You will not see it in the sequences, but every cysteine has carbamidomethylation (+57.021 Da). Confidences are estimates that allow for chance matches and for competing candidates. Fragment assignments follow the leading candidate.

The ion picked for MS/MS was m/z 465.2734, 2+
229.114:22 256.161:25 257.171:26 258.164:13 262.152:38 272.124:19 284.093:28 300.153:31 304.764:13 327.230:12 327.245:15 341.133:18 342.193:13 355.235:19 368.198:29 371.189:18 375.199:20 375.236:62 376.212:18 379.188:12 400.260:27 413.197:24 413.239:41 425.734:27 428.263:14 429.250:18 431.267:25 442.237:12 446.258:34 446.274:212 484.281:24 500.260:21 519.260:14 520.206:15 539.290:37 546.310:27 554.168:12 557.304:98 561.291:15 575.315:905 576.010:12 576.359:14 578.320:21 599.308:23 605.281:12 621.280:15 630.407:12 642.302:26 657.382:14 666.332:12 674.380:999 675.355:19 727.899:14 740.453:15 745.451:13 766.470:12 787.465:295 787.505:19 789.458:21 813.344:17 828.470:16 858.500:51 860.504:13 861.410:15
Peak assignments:
b3	256.161
y2	262.152
b4	355.235
y3	375.236
internal AIVE	413.239
y4-H2O	428.263
y4-NH3	429.250
y4	446.274
b5	484.281
y5-H2O	557.304
y5	575.315
y6	674.380
y7	787.465
y8	858.500
First choice: AAIVEALSR
How sure: 0.99
Modified residues: none
Elemental formula: C40H72N12O13
Monoisotopic mass: 928.5342 Da
Explained intensity: 75%
Bond coverage: 7 of 8
Species: Caulobacter vibrioides
Neutral mass: 928.532 Da

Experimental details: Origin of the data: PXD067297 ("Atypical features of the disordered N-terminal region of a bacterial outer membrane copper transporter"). organism=Caulobacter vibrioides NA1000. Conditions of this sample: strain: NA1000; medium: PYE. The proteins had been digested by trypsin. Instrument: timsTOF Pro.